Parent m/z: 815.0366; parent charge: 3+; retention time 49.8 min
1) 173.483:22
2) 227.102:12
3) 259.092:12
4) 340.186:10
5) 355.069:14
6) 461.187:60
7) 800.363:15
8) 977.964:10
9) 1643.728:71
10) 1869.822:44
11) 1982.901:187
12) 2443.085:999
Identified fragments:
y2-H2O	259.092
int. PEL	340.186
y4	461.187
y7	800.363
b15	1643.728
b17	1869.822
b18	1982.901
precursor	2443.085
Peptide call: HKDDVKEGEGGQESFPELPSEE, probability 0.60

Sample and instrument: The sample was prepared from Homo sapiens. Recorded for this sample: run type: fraction series; strain: SK-N-MC expressing HLA-A*02:01; material: cells; health: Ewing sarcoma; treatment: untreated; extract: HLA class I peptides (bb7.2 immunoprecipitation); fraction: 8. Protease treatment was omitted before the peptides were measured. Data were collected on Orbitrap Fusion.